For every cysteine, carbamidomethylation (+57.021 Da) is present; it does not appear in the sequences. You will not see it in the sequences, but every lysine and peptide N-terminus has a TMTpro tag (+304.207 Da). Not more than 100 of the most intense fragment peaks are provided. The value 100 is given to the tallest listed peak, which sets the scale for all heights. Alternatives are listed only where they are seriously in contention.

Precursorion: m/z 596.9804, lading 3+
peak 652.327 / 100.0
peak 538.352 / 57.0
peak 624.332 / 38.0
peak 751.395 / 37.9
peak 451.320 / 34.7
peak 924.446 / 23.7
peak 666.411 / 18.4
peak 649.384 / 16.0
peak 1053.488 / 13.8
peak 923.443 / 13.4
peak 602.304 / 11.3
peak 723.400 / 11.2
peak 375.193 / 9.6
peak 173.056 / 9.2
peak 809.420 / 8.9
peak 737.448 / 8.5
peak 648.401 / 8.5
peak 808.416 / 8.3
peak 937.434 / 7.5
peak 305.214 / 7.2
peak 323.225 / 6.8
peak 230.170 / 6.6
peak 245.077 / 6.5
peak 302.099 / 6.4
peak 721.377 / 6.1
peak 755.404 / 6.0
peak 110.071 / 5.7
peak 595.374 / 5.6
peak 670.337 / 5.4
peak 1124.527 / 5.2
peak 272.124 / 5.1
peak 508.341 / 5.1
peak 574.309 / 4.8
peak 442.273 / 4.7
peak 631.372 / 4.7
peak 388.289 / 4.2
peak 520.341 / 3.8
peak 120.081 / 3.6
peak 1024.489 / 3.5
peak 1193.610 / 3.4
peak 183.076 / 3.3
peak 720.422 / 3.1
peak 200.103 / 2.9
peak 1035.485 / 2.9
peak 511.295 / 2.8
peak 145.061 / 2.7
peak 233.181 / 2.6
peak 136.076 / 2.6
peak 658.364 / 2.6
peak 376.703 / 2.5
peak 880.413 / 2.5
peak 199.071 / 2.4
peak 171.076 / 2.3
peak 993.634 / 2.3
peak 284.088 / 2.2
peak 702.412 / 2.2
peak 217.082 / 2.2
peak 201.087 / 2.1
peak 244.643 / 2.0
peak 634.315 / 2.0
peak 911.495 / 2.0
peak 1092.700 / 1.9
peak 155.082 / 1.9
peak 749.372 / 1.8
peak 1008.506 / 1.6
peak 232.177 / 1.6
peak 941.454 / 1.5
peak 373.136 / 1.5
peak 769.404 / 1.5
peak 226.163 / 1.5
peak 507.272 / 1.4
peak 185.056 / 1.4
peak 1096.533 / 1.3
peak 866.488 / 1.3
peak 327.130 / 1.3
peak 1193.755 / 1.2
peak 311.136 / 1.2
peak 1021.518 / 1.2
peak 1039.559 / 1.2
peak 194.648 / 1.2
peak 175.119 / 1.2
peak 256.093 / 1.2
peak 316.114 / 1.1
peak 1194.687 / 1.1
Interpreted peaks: no assignments
Match: unknown

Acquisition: Species of origin: Rattus norvegicus. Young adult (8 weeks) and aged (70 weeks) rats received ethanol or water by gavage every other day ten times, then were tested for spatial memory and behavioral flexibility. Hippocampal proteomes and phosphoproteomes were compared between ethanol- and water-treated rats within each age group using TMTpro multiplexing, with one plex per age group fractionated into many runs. The sample: material: hippocampus; time: young adult (8 weeks old at start); tmt mix: ethanol gavage and water gavage rats; fraction: 13. Digestion was done with trypsin. Instrument = Q Exactive HF.